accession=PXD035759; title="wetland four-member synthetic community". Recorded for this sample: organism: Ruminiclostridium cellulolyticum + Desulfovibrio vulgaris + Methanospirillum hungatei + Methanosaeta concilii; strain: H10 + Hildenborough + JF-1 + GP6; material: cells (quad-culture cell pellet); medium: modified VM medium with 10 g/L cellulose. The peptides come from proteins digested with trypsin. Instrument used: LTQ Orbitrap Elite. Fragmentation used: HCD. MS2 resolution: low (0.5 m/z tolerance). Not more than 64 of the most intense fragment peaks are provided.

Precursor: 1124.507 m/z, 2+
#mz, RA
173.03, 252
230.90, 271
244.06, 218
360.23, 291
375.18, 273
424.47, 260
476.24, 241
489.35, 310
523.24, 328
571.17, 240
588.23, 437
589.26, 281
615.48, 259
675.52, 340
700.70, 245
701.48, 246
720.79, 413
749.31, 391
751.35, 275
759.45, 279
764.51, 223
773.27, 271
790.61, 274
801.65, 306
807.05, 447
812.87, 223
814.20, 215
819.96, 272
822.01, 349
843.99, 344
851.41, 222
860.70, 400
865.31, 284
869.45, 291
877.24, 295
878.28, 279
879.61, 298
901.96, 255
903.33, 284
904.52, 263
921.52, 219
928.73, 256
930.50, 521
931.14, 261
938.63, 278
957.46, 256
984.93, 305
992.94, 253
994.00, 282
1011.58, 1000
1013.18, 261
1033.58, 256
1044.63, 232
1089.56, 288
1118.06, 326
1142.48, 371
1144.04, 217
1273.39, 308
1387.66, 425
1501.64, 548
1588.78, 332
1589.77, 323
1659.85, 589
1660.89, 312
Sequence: TMENLASNNMMPYYVENVK
Confidence: high
PTMs: none
Calculated monoisotopic mass: 2247.0010 Da
Matched intensity: 31%
Bond coverage: 12 of 18
From protein: LUD domain-containing protein (Ccel_2993, B8I8V5)
Location: 16-34
Neutral mass: 2246.999 Da
Residues whose order the peaks leave open: T1-N4, P12-Y13, N17-K19
What each peak is: {"360.23": "y3", "489.35": "y4", "588.23": "y5", "751.35": "y6", "1011.58": "y8", "1142.48": "y9", "1273.39": "y10", "1387.66": "y11", "1501.64": "y12", "1588.78": "y13", "1659.85": "y14", "476.24": "b4", "957.46": "b9-H2O", "1089.56": "b10-NH3", "1589.77": "y13+i", "1660.89": "y14+i"}